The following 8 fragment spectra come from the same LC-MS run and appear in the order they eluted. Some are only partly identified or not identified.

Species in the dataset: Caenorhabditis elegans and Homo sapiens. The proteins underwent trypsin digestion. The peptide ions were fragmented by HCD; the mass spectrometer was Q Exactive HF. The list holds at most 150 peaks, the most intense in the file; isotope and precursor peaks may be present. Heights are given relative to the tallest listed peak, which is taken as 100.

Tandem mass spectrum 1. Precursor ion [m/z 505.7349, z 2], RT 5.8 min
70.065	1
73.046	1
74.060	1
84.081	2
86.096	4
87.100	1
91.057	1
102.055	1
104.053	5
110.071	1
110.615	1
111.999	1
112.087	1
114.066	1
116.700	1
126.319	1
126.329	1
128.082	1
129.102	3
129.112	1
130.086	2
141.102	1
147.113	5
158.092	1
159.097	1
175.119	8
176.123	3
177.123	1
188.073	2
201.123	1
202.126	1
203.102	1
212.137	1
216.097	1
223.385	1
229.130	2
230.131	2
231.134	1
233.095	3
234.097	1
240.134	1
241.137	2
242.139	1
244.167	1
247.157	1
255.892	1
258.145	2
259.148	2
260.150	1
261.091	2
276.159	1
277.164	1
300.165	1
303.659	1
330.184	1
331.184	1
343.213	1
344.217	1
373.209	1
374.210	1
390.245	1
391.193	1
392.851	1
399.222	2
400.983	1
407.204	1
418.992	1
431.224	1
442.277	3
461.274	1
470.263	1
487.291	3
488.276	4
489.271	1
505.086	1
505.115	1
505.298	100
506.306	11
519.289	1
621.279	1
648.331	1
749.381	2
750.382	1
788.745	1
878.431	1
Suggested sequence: METEESRK at M+1
Posterior probability: 99%
Alternatives: none found
Calculated monoisotopic mass: 1008.4546 Da
Bond coverage: 6 of 7
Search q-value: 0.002
Peaks accounted for: 74.060 (Imm-T), 84.081 (Imm-K-NH3), 102.055 (Imm-E), 104.053 (Imm-M), 112.087 (Imm-R-NH3), 129.102 (y1-H2O), 130.086 (y1-NH3), 147.113 (y1), 233.095 (a2), 234.097 (a2 iso1), 261.091 (b2), 390.245 (y3), 519.289 (y4), 648.331 (y5), 749.381 (y6), 750.382 (y6 iso1), 878.431 (y7)

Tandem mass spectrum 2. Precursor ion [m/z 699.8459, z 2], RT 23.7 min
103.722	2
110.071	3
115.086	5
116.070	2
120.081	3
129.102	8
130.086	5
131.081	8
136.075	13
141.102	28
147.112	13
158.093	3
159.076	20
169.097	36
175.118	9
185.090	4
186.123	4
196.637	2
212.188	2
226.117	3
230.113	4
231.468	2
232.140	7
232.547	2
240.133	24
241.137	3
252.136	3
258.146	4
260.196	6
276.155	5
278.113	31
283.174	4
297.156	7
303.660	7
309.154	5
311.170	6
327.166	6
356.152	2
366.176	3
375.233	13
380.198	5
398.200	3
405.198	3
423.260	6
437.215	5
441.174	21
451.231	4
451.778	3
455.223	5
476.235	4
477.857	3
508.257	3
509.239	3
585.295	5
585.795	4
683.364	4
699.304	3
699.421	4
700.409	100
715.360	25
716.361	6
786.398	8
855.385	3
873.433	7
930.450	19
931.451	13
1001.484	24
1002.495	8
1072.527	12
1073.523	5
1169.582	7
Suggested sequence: SAAPAAGSAPAAAEEK
Posterior probability: 99%
Alternatives: none found
Calculated monoisotopic mass: 1397.6787 Da
Mass error: -1.0 ppm
Bond coverage: 12 of 15
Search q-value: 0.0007
Peaks accounted for: 129.102 (y1-H2O), 130.086 (y1-NH3), 131.081 (a2), 141.102 (int. AP-CO), 147.112 (y1), 159.076 (b2), 169.097 (int. AP), 230.113 (b3), 240.133 (int. AAP), 241.137 (int. AAP iso1), 258.146 (y2-H2O), 276.155 (y2), 297.156 (int. PAAG), 309.154 (b4-H2O), 311.170 (int. AAPA), 327.166 (b4), 398.200 (b5), 405.198 (y3), 437.215 (y9²⁺), 451.231 (b6-H2O), 455.223 (int. PAAGSA), 476.235 (y4), 585.295 (y13²⁺), 585.795 (y13²⁺ iso1), 715.360 (y7), 716.361 (y7 iso1), 786.398 (y8), 873.433 (y9), 930.450 (y10), 931.451 (y10 iso1), 1001.484 (y11), 1002.495 (y11 iso1), 1072.527 (y12), 1073.523 (y12 iso1), 1169.582 (y13)

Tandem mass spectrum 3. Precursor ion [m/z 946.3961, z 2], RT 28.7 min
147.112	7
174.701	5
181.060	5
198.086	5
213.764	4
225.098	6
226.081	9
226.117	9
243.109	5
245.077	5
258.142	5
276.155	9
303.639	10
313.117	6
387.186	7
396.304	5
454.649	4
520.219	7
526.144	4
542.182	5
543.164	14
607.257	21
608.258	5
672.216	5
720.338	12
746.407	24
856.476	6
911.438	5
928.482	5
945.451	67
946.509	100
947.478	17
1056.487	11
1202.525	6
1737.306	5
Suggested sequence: QNSDDEEQPQLSDEEK at M+1
Posterior probability: 90%
Alternatives: none found
Calculated monoisotopic mass: 1889.7763 Da
Bond coverage: 6 of 15
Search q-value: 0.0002
Peaks accounted for: 147.112 (y1), 225.098 (b2-H2O), 226.081 (b2-NH3), 226.117 (int. QP), 243.109 (b2), 245.077 (int. DE), 258.142 (y2-H2O), 276.155 (y2), 313.117 (b3-NH3), 387.186 (y3-H2O), 520.219 (y4), 542.182 (b5-H2O), 543.164 (b5-NH3), 607.257 (y5), 608.258 (y5 iso1), 672.216 (b6-NH3), 720.338 (y6), 1056.487 (y9-NH3)

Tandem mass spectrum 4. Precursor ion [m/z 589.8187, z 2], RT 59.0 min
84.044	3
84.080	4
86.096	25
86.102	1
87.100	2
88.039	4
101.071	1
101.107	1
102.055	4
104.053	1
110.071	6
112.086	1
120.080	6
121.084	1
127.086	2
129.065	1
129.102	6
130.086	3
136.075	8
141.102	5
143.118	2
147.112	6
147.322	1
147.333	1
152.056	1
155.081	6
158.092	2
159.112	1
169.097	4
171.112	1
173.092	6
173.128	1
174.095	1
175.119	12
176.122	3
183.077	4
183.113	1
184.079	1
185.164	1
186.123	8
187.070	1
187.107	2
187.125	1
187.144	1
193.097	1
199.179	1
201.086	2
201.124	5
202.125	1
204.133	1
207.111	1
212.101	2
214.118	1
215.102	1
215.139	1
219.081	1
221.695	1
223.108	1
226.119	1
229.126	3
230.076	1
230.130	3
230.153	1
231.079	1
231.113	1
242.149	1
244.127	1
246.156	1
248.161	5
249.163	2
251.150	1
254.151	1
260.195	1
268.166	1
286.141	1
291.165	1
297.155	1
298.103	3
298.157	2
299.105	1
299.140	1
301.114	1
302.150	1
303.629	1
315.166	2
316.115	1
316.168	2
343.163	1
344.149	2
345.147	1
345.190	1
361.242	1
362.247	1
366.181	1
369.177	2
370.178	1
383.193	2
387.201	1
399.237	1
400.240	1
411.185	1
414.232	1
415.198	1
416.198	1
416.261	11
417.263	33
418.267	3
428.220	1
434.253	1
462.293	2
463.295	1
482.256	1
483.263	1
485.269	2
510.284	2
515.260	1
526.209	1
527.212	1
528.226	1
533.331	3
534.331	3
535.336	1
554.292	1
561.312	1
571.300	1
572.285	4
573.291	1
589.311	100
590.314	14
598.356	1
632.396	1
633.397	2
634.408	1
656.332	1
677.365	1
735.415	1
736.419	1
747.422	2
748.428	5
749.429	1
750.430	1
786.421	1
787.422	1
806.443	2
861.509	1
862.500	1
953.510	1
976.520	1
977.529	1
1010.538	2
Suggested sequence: APGFAHLAGLD[Dehydrated]K
Posterior probability: 70%
Alternatives: none found
Peaks accounted for: 84.080 (Imm-K-NH3), 86.096 (Imm-L/I), 87.100 (Imm-L/I iso1), 101.107 (Imm-K), 110.071 (Imm-H), 120.080 (Imm-F), 121.084 (Imm-F iso1), 129.102 (y1-H2O), 130.086 (y1-NH3), 141.102 (a2), 147.112 (y1), 169.097 (b2), 226.119 (b3), 242.149 (int. LAG), 244.127 (y2), 291.165 (y6-NH3²⁺), 302.150 (int. PGF), 414.232 (y4), 485.269 (y5), 554.292 (y11²⁺), 598.356 (y6), 735.415 (y7), 736.419 (y7 iso1), 806.443 (y8), 953.510 (y9), 1010.538 (y10)

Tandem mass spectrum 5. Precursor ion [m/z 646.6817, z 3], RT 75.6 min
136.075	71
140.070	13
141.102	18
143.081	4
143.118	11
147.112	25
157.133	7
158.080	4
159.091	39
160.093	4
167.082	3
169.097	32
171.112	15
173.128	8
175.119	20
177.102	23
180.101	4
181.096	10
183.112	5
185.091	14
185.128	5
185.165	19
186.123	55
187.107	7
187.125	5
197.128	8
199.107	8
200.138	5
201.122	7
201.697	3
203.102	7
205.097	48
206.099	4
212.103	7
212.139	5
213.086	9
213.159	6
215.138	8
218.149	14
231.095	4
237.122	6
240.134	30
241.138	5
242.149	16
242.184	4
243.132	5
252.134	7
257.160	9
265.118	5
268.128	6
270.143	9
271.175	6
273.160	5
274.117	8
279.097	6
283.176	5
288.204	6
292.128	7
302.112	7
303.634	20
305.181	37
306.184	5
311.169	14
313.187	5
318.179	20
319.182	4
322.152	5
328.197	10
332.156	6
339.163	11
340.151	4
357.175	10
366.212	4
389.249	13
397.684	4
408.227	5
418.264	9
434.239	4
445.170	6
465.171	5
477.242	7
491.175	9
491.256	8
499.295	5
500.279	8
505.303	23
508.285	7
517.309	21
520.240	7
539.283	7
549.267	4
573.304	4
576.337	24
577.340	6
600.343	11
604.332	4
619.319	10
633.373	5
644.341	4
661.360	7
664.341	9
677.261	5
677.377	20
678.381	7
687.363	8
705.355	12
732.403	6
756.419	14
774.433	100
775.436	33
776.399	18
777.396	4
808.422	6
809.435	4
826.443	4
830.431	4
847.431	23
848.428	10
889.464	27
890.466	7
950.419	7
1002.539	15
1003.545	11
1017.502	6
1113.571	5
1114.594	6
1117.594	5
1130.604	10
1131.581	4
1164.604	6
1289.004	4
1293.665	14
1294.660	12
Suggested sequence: FGIAAK[Carbamidomethyl]YQLDPTASISAK
Posterior probability: 75%
Alternatives: none found
Peaks accounted for: 136.075 (Imm-Y), 147.112 (y1), 177.102 (a2), 200.138 (y2-H2O), 201.122 (y2-NH3), 205.097 (b2), 206.099 (b2 iso1), 218.149 (y2), 242.149 (int. GIA), 252.134 (int. PTA-H2O), 270.143 (int. PTA), 305.181 (y3), 306.184 (y3 iso1), 313.187 (int. GIAA), 318.179 (b3), 319.182 (b3 iso1), 328.197 (int. AAK[Carbamidomethyl]), 357.175 (int. QLD), 418.264 (y4), 477.242 (int. K[Carbamidomethyl]YQ), 491.256 (int. AAK[Carbamidomethyl]Y), 505.303 (y5), 520.240 (int. YQLD), 576.337 (y6), 577.340 (y6 iso1), 677.377 (y7), 678.381 (y7 iso1), 756.419 (y8-H2O), 774.433 (y8), 775.436 (y8 iso1), 889.464 (y9), 890.466 (y9 iso1), 1002.539 (y10), 1003.545 (y10 iso1), 1113.571 (y11-NH3), 1130.604 (y11), 1164.604 (b10), 1293.665 (y12), 1294.660 (y12 iso1)

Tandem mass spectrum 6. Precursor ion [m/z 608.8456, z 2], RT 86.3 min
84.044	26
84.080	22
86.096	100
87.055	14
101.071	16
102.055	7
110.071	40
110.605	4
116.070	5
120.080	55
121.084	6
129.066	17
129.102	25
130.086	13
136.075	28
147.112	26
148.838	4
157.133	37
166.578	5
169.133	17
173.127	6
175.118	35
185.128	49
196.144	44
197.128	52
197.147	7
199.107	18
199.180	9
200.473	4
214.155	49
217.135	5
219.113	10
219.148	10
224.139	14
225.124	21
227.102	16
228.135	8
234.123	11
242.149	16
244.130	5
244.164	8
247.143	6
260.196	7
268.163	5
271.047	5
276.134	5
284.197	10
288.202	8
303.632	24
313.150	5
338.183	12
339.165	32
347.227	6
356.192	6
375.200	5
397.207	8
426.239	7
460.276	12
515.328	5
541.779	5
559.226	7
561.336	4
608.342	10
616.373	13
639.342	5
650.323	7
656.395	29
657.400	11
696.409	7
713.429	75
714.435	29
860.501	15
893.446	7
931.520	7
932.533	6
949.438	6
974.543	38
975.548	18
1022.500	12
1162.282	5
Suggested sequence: QINFPTNLIR at M+1
Posterior probability: 99%
Alternatives: none found
Calculated monoisotopic mass: 1214.6772 Da
Bond coverage: 7 of 9
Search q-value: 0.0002
Peaks accounted for: 84.044 (Imm-Q-NH3), 86.096 (Imm-L/I), 87.055 (Imm-N), 101.071 (a1), 120.080 (Imm-F), 121.084 (Imm-F iso1), 175.118 (y1), 199.107 (int. PT), 214.155 (a2), 224.139 (b2-H2O), 225.124 (b2-NH3), 228.135 (int. IN), 242.149 (b2), 288.202 (y2), 313.150 (int. PTN), 338.183 (b3-H2O), 339.165 (b3-NH3), 356.192 (b3), 375.200 (int. INF), 515.328 (y4), 608.342 (p²⁺), 616.373 (y5), 696.409 (y6-NH3), 713.429 (y6), 714.435 (y6 iso1), 860.501 (y7), 974.543 (y8), 975.548 (y8 iso1)

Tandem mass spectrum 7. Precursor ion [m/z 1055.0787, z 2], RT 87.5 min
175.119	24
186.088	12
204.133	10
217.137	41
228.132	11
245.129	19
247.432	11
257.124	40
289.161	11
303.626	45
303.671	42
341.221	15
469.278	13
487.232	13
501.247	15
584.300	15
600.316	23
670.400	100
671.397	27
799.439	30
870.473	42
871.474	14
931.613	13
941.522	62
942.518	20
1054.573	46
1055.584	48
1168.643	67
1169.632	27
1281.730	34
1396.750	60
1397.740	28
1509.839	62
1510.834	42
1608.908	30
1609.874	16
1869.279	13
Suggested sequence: MIAGQVLDINLAAEPK[Carbamidomethyl]VNR
Posterior probability: 70%
Alternatives: none found
Peaks accounted for: 175.119 (y1), 186.088 (int. GQ), 217.137 (a2), 228.132 (int. QV), 245.129 (b2), 257.124 (int. AGQ), 289.161 (y2), 501.247 (b5), 600.316 (b6), 670.400 (y5), 799.439 (y6), 870.473 (y7), 871.474 (y7 iso1), 941.522 (b9), 942.518 (b9 iso1), 1168.643 (b11), 1281.730 (y11), 1396.750 (y12), 1509.839 (y13), 1510.834 (y13 iso1), 1608.908 (y14)

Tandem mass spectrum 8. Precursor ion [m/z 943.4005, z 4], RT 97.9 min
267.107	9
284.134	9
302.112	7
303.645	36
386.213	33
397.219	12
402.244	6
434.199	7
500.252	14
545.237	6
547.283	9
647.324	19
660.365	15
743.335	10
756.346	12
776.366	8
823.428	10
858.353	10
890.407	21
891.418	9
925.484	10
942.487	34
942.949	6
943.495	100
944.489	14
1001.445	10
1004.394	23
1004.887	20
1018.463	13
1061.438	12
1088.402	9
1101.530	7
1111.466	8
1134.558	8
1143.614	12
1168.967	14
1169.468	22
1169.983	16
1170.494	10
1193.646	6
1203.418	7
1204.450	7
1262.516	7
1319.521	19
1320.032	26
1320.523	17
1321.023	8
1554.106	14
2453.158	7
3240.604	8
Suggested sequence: DGEGRIDDDDDERENFEITDWDLQNEFNPNR at M+2
Posterior probability: 90%
Alternatives: none found
Calculated monoisotopic mass: 3767.5844 Da
Bond coverage: 14 of 30
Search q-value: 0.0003
Peaks accounted for: 302.112 (int. DW), 386.213 (y3), 500.252 (y4), 647.324 (y5), 743.335 (b7), 776.366 (y6), 858.353 (b8), 890.407 (y7), 891.418 (y7 iso1), 1001.445 (y8-NH3), 1004.394 (b17²⁺), 1018.463 (y8), 1088.402 (b10), 1111.466 (b19²⁺), 1168.967 (b20²⁺), 1169.468 (b20²⁺ iso1), 1203.418 (b11), 1319.521 (b22²⁺), 1320.032 (b22²⁺ iso1), 1320.523 (b22²⁺ iso2), 1321.023 (b22²⁺ iso3)